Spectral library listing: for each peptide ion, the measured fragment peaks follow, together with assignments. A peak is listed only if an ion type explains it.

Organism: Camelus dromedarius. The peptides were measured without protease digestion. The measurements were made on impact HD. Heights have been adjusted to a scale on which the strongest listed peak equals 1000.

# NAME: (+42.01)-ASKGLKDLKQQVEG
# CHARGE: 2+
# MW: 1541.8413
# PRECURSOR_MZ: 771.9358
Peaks
304.157; 114 "y3"
311.173; 110 "b3-H2O"
370.252; 127 "int(LKQ)"
432.217; 151 "y4"
499.287; 170 "b5"
560.270; 175 "y5"
627.390; 164 "b6"
742.431; 180 "b7"
801.453; 159 "y7"
1239.698; 678 "b11"
1338.778; 1000 "b12"
1467.844; 541 "b13"
//
Chance of being right: 99%

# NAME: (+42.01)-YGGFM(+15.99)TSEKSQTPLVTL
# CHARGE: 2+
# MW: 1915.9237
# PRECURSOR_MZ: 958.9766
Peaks
310.214; 314 "int(PLV)"
312.194; 73 "int(TPL)"
320.125; 193 "b3"
332.221; 142 "y3"
409.158; 71 "int(GGFM(+15.99))"
411.262; 319 "int(TPLV)"
439.198; 76 "a4"
467.196; 334 "b4"
524.347; 77 "y5-H2O"
530.232; 63 "b9^2"
542.357; 1000 "y5"
614.232; 284 "b5"
628.777; 105 "b11-H2O^2"
637.781; 139 "b11^2"
643.407; 165 "y6"
679.298; 656 "b12-H2O^2"
688.302; 954 "b12^2"
727.824; 452 "b13-H2O^2"
736.826; 268 "b13^2"
754.455; 57 "y7-NH3"
784.356; 304 "b14-H2O^2"
790.902; 94 "y14-NH3^2"
793.373; 281 "b14^2"
833.899; 152 "b15-H2O^2"
842.914; 156 "b15^2"
884.430; 89 "b16-H2O^2"
893.435; 171 "b16^2"
913.354; 68 "b8-H2O"
949.976; 114 "parent-H2O^2"
986.605; 60 "y9"
1146.482; 146 "b10"
1274.554; 152 "b11"
1375.597; 350 "b12"
//
Chance of being right: 99%

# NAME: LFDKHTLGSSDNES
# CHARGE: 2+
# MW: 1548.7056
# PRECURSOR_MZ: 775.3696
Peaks
233.165; 28 "a2"
331.129; 37 "y3-H2O"
349.138; 71 "y3"
376.187; 130 "b3"
446.152; 83 "y4-H2O"
464.171; 32 "y4"
500.276; 46 "b9^2"
533.186; 77 "y5-H2O"
543.796; 33 "b10^2"
551.200; 42 "y5"
587.773; 57 "y11^2"
592.796; 41 "b11-NH3^2"
601.300; 299 "b11^2"
623.333; 176 "b5-H2O"
641.341; 52 "b5"
649.814; 133 "b12-NH3^2"
658.324; 515 "b12^2"
695.256; 180 "y7"
713.840; 330 "b13-H2O^2"
722.848; 1000 "b13^2"
742.399; 151 "b6"
766.360; 682 "parent-H2O^2"
808.355; 45 "y8"
855.481; 160 "b7"
999.536; 56 "b9"
1201.609; 52 "b11"
1289.581; 68 "y12"
1436.660; 154 "y13"
//
Chance of being right: 99%

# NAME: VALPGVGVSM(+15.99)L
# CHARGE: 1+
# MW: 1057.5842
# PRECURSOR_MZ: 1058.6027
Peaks
254.155; 20 "int(PGV)"
279.139; 16 "y2"
284.202; 14 "b3"
311.175; 36 "int(PGVG)"
366.172; 67 "y3"
367.236; 14 "int(LPGV)"
410.246; 177 "int(PGVGV)"
438.279; 41 "b5"
458.266; 46 "y5-CH4SO"
465.241; 19 "y4"
497.279; 87 "int(PGVGVS)"
522.267; 144 "y5"
537.344; 179 "b6"
576.349; 17 "b7-H2O"
594.367; 143 "b7"
621.343; 40 "y6"
665.442; 68 "a8"
678.356; 22 "y7"
693.435; 203 "b8"
711.414; 148 "y8-CH4SO"
757.403; 36 "y8-H2O"
775.409; 1000 "y8"
780.477; 43 "b9"
824.500; 22 "y9-CH4SO"
888.496; 179 "y9"
927.501; 22 "b10"
994.603; 20 "parent-CH4SO"
//
Chance of being right: 99%

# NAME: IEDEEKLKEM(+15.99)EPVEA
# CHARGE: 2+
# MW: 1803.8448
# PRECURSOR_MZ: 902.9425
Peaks
245.077; 102 "int(ED)"
326.173; 148 "int(EPV)"
415.220; 1000 "y4"
487.200; 135 "b4"
544.262; 166 "y5"
616.246; 205 "b5"
744.353; 429 "b6"
820.366; 154 "y7"
857.417; 357 "b7"
870.943; 469 "parent-CH4SO^2"
894.447; 122 "parent-NH3^2"
1562.742; 489 "y13"
1586.795; 524 "b13"
//
Chance of being right: 99%

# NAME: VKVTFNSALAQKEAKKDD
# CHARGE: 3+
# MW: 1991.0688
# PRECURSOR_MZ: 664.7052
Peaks
249.066; 26 "y2"
256.167; 74 "int(ALA)"
327.240; 131 "b3"
377.173; 75 "y3"
417.221; 92 "y7^2"
428.290; 45 "b4"
505.272; 83 "y4"
516.775; 73 "y9^2"
573.330; 31 "y10^2"
575.370; 31 "b5"
576.304; 58 "y5"
580.345; 30 "b11^2"
631.682; 97 "y17^3"
652.350; 90 "y12^2"
658.696; 158 "parent-H2O^3"
705.360; 96 "y6"
709.380; 182 "y13^2"
759.433; 44 "b7-NH3"
782.915; 177 "y14^2"
808.472; 42 "b15^2"
833.434; 1000 "y7"
882.970; 699 "y16^2"
1032.539; 39 "y9"
//
Chance of being right: 99%